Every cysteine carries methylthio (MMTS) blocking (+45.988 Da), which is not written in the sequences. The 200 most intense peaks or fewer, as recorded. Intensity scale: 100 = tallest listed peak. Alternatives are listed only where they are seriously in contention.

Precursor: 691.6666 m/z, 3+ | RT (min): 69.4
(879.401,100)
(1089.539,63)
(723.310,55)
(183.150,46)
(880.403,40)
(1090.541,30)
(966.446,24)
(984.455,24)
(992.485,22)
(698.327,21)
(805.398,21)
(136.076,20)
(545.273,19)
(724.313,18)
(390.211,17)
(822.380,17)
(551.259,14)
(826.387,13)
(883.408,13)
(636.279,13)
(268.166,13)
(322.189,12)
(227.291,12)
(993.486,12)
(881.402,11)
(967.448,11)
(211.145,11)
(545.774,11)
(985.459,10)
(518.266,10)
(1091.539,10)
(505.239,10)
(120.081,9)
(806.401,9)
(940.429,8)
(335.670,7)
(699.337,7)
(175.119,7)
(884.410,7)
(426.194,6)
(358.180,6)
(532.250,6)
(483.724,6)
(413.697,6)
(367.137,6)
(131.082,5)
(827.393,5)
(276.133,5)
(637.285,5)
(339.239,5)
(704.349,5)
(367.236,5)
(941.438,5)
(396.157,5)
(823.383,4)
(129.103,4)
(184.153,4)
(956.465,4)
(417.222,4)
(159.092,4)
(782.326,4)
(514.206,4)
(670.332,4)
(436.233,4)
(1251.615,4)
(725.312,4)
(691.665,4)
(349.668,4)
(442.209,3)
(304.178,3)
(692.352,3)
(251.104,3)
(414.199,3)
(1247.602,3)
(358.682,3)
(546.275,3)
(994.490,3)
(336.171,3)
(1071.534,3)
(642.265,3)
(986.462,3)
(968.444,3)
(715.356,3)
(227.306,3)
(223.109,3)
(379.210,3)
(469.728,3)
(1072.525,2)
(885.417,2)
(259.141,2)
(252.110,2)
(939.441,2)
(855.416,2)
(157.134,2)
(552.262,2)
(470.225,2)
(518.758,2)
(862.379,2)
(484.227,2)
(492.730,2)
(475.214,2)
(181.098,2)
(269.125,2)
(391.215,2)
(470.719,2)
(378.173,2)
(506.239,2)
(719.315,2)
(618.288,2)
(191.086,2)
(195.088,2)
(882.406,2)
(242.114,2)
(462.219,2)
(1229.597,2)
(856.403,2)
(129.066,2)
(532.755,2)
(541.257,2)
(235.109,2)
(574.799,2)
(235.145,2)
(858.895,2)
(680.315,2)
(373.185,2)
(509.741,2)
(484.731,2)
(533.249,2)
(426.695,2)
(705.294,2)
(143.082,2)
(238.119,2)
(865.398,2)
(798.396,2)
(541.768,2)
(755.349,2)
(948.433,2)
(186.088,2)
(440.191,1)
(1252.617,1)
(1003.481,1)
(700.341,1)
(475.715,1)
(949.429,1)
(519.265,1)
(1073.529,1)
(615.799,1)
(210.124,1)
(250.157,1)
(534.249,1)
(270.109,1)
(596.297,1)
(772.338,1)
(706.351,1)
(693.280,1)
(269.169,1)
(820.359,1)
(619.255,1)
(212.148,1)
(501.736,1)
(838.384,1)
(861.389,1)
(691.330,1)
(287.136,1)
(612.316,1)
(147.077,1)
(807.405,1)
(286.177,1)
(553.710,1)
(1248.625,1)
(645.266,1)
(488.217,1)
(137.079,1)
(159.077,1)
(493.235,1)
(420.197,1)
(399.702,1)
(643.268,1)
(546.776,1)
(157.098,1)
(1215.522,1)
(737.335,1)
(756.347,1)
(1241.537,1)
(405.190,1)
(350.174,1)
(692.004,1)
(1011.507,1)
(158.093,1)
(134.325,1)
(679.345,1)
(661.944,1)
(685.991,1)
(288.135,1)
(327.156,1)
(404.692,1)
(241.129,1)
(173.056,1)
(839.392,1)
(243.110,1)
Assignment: AIHGGN[Deamidated]FQGTPIGVSMDNTR
Posterior probability: 99%
Molecular formula: C87H137N27O30S; Precursor mass error: +1.7 ppm; Bonds covered: 16 of 19; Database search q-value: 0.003; Neutral mass: 2071.978 Da; Stretches of unproven order: A1-H3, N18-T19
Ions assigned:
- 879.401: y8
- 1089.539: y10
- 723.310: y6
- 183.150: internal PI-CO
- 880.403: y8+i
- 1090.541: y10+i
- 966.446: b10-H2O
- 984.455: b10
- 992.485: y9
- 698.327: b7
- 545.273: y10²⁺
- 724.313: y6+i
- 390.211: y3
- 822.380: y7
- 551.259: b6
- 826.387: b8
- 883.408: b9
- 636.279: y5
- 268.166: internal PIG
- 322.189: b3
- 993.486: y9+i
- 881.402: y8+2i
- 967.448: b10-H2O+i
- 211.145: internal PI
- 545.774: y10²⁺+i
- 985.459: b10+i
- 1091.539: y10+2i
- 505.239: y4
- 120.081: F immonium
- 175.119: y1
- 884.410: b9+i
- 532.250: b11-H2O²⁺
- 483.724: b10-H2O²⁺
- 413.697: b8²⁺
- 367.137: internal HGGN[Deamidated]
- 131.082: internal GT-CO
- 827.393: b8+i
- 276.133: b6²⁺
- 637.285: y5+i
- 367.236: internal PIGV
- 823.383: y7+i
- 129.103: internal GV-CO
- 184.153: internal PI-CO+i
- 956.465: a10
- 670.332: a7
- 436.233: b5
- 1251.615: b13
- 725.312: y6+2i
- 691.665: precursor³⁺
- 349.668: b7²⁺
- 442.209: b9²⁺
- 304.178: b3-H2O
- 414.199: b8²⁺+i
- 1247.602: y12
- 546.275: y10²⁺+2i
- 994.490: y9+2i
- 1071.534: y10-H2O
- 986.462: b10+2i
- 968.444: b10-H2O+2i
- 379.210: b4
- 885.417: b9+2i
- 259.141: y2-NH3
- 252.110: internal HGG
- 855.416: a9
- 157.134: a2
- 552.262: b6+i
- 862.379: y8-NH3
- 484.227: b10-H2O²⁺+i
- 492.730: b10²⁺
- 269.125: internal QGT-H2O
- 391.215: y3+i
- 506.239: y4+i
- 195.088: internal HG
- 882.406: y8+3i
- 1229.597: y12-H2O
- 532.755: b11-H2O²⁺+i
- 541.257: b11²⁺
- 680.315: b7-H2O
- 373.185: y3-NH3
- 484.731: b10-H2O²⁺+2i
- 705.294: y6-H2O
- 865.398: b9-H2O
- 798.396: a8
- 186.088: internal QG
- 1252.617: b13+i
- 615.799: y12-NH3²⁺
- 269.169: internal PIG+i
- 619.255: y5-NH3
- 212.148: internal PI+i
- 861.389: y8-H2O
- 287.136: internal QGT
- 488.217: y4-NH3
- 159.077: internal GT
- 493.235: b10²⁺+i
- 546.776: y10²⁺+3i
- 157.098: internal GV
- 692.004: precursor³⁺+i
- 158.093: y1-NH3
- 685.991: precursor-NH3³⁺
- 404.692: b8-H2O²⁺
- 173.056: internal GN[Deamidated]

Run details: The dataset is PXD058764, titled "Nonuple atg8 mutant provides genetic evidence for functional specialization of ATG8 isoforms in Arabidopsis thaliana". The sample was obtained from Arabidopsis thaliana. Recorded for this sample: strain: Col-0; material: seedlings, 7-day-old; extract: streptavidin pull-down of biotinylated proteins, on-bead trypsin digest. Enzyme: trypsin. The instrument was Orbitrap Exploris 480, and the fragmentation method was HCD.